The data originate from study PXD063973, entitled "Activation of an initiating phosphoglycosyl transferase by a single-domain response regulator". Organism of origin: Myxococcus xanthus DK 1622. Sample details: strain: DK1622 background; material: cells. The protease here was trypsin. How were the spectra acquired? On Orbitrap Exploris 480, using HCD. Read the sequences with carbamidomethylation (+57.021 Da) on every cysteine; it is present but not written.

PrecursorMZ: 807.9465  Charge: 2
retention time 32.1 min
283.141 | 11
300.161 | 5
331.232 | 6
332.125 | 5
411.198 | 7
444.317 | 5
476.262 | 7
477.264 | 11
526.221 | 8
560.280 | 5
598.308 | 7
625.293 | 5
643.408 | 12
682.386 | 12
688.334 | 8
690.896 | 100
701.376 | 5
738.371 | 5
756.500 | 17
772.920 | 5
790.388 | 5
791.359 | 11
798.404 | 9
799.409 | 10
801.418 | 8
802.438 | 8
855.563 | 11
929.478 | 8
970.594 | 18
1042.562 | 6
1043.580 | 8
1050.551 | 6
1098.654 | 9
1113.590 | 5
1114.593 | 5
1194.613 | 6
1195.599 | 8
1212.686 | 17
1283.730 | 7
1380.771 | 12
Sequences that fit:
  AYPANQDVLAQLIAK 99%
Mods: none | Chemical formula: C73H119N19O22 | Share of listed intensity explained: 60% | Backbone bonds with an ion: 10 of 14 | Source protein: Peptidase, M3 (Thimet oligopeptidase) family (MXAN_7104, Q1CWK6) | Location: 227-241 | Protein's organism: Myxococcus xanthus | Order taken from the database: A1-Y2, A10-Q11, I13-K15
Fragment annotation: PAN internal (283.14); y3 (331.23); PANQ internal (411.20); y4 (444.32); PANQD internal (526.22); PANQDV internal (625.29); y6 (643.41); y13-NH3++ (682.39); y13++ (690.90); y7 (756.50); y8 (855.56); y9 (970.59); y10 (1098.65); y11 (1212.69); y12 (1283.73); y13 (1380.77)